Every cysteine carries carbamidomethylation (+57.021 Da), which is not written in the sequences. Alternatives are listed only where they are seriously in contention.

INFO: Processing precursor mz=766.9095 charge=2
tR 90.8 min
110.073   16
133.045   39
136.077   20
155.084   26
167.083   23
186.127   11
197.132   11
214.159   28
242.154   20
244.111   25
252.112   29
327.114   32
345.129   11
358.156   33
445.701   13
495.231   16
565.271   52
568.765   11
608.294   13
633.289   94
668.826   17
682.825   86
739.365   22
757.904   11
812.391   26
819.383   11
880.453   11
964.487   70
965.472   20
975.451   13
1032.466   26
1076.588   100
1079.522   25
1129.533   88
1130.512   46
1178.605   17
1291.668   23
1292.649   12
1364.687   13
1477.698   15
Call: GWNVPVGYLVESGR, 0.35
Fragment ions: y10 1076.588 | b3 358.156 | b2 244.111 | imm(Y) 136.077 | y8 880.453 | p-H2O++ 757.904

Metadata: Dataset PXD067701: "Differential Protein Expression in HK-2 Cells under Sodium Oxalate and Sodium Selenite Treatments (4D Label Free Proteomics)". The sample comes from Homo sapiens. Conditions of this sample: strain: HK-2; material: cells. Digest: trypsin. Fragmentation: HCD; instrument: Q Exactive.